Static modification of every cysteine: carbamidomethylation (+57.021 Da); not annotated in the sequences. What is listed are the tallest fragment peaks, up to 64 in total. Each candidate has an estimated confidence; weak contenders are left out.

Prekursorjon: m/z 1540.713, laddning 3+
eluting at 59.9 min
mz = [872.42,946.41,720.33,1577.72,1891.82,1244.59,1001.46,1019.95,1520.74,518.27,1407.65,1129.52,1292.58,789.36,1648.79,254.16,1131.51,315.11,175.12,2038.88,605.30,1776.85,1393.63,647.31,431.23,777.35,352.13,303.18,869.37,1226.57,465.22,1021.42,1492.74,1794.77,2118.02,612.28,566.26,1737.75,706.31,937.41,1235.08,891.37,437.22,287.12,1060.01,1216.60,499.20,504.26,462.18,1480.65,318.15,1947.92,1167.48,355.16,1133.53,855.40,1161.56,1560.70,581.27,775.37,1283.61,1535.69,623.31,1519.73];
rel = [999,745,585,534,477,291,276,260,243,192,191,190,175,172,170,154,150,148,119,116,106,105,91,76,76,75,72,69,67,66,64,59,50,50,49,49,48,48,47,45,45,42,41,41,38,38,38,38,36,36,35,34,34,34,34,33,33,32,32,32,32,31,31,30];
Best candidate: RPSYTN[Deamidated]GPQEIYIQQGNGIFGM[Oxidation]IFPGCPSTYQEPQESQQR
Reliability: 99%
Theoretical neutral mass: 4619.1122 Da
Cleavages seen: 32 of 39
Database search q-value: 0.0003
Observed mass: 4619.117 Da
Stretches of unproven order: R1-P2, S3-Y4, P8-E10, G16-N17, G18-I19, F20-G21
Assigned peaks:
- y1, 175.12
- y2, 303.18
- y3, 431.23
- y4, 518.27
- y5, 647.31
- y6, 775.37
- y7, 872.42
- y8, 1001.46
- y9, 1129.52
- y10, 1292.58
- y11, 1393.63
- y12, 1480.65
- y13, 1577.72
- y13 2+, 789.36
- y14, 1737.75
- y14 2+, 869.37
- y15, 1794.77
- y16, 1891.82
- y16 2+, 946.41
- y17, 2038.88
- y17 2+, 1019.95
- b2, 254.16
- b4, 504.26
- b5, 605.30
- b6, 720.33
- b7, 777.35
- b10, 1131.51
- b10 2+, 566.26
- b11, 1244.59
- b12, 1407.65
- b13, 1520.74
- b14, 1648.79
- b15, 1776.85
- b17, 1947.92
- b19, 2118.02
- b21 2+, 1161.56
- b22 2+, 1235.08
- y7-NH3, 855.40
- y13-NH3, 1560.70
- y16-H2O 2+, 937.41
- b11-H2O, 1226.57
- a11, 1216.60
- a13, 1492.74
- int. PGC, 315.11
- int. GM[Oxidation]I, 318.15
- int. FGM[Oxidation], 352.13
- int. PQE, 355.16
- int. FPGC, 462.18
- int. IFGM[Oxidation], 465.22
- int. PGCPS, 499.20
- int. PSTYQE, 706.31

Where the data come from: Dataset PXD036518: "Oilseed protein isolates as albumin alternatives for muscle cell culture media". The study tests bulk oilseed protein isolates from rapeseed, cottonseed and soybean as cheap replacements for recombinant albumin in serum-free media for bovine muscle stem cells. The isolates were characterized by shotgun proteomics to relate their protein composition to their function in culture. The digest was prepared with trypsin. Precursors were fragmented using HCD; instrument: Orbitrap Exploris 480.